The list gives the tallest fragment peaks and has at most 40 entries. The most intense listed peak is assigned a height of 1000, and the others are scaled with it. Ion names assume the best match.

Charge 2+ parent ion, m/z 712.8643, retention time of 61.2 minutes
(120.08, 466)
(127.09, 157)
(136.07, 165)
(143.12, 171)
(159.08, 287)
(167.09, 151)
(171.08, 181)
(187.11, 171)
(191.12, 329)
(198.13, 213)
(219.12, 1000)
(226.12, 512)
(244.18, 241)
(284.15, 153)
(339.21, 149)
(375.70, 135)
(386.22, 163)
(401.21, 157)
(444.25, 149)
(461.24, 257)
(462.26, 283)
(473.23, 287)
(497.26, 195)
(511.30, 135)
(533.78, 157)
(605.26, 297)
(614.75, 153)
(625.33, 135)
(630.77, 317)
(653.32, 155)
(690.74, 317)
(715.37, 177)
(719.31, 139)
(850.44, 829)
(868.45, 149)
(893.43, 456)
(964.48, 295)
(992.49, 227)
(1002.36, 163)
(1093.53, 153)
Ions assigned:
| m/z | ion |
|---|---|
| 462.26 | y4 |
| 625.33 | y5 +Y |
| 850.44 | y7 +PQ |
| 964.48 | y8 +N |
| 1093.53 | y9 +E |
| 219.12 | b2 +FA |
| 461.24 | b4 +IE |
| 444.25 | y4-H2O |
| 120.08 | a1 |
| 191.12 | a2 |
| 605.26 | internal-PQYTD |
Peptide call: FAIENPQYTDVK (0.99)
Elemental formula: C65H97N15O21; Explained intensity: 41%; Cleavages seen: 6 of 11; Residues whose order the peaks leave open: F1-A2, P6-Q7, T9-K12

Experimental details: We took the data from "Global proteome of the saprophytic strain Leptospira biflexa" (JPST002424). Recorded for this sample: organism: Leptospira biflexa; strain: serovar Patoc strain Patoc 1 (Paris); fraction: gel section 9. Peptides were produced with trypsin as the protease. Spectra were acquired on Q Exactive.